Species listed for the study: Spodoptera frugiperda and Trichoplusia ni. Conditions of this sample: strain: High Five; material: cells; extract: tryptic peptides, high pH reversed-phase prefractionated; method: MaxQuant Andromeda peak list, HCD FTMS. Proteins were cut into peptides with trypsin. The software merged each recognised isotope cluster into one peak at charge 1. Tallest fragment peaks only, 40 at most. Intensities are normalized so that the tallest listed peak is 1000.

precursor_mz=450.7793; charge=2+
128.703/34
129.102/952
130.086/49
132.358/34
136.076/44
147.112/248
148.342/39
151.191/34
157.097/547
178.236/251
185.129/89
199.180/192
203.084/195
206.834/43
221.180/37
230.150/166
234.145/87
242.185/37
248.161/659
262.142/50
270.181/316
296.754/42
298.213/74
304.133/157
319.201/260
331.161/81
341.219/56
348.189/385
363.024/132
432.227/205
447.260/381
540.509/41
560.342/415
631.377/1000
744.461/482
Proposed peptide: [Carbamyl]-ILALVNSK 85%; else anything else 15%
Modified residues: carbamylation on the N-terminus | Chemical formula: C40H73N11O12 | Error: +0.0 ppm | Matched intensity: 67% | Backbone bonds with an ion: 7 of 7 | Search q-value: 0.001 | From protein: RNA helicase (LOC118274820, A0A2H1VKS8) | Organism: Spodoptera frugiperda
Identified fragments: 129.102 -> a1; 130.086 -> y1-NH3; 147.112 -> y1; 157.097 -> b1; 185.129 -> LA internal; 234.145 -> y2; 242.185 -> a2; 270.181 -> b2; 298.213 -> LAL internal; 331.161 -> y3-NH3; 341.219 -> b3; 348.189 -> y3; 447.260 -> y4; 560.342 -> y5; 631.377 -> y6; 744.461 -> y7